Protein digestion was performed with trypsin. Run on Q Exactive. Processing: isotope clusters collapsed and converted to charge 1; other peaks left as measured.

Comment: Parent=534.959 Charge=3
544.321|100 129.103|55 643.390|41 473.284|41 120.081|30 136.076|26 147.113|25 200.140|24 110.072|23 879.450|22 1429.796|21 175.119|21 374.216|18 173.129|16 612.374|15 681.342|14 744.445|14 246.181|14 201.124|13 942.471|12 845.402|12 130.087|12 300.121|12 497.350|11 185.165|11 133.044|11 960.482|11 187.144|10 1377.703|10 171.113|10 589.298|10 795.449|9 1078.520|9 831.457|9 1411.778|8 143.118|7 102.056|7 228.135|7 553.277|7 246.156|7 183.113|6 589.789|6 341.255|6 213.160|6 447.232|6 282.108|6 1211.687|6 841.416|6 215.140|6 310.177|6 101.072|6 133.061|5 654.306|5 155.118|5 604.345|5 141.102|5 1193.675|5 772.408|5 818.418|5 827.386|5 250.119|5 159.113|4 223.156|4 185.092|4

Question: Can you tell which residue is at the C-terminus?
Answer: Arginine, symbol R.

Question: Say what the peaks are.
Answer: 175.119 [y1 +R], 246.156 [y2 +A], 374.216 [y3 +Q], 473.284 [y4 +V], 544.321 [y5 +A], 643.390 [y6 +V], 744.445 [y7 +T], 341.255 [b3 +KVI], 497.350 [b5 +GV], 612.374 [b6 +D], 772.408 [b7 +C(cam)], 960.482 [b9 +ST], 841.416 [b8-H2O], 942.471 [b9-H2O], 101.072 [imm(Q)], 133.044 [imm(C(cam))]

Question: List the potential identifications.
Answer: {"KVIGVDC(cam)STVAVQAR": "99%"}

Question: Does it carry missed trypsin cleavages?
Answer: Missed cleavages: 1; C-terminal to K1.

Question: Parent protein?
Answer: type I protein arginine methyltransferase (TB927.1.4690, Q4GYA9), residues 78 to 92.

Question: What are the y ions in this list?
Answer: y1, y2, y3, y4, y5, y6 and y7.

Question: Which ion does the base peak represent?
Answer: That peak, m/z 544.321, is y5: the last 5 residues (AVQAR), charge 1+.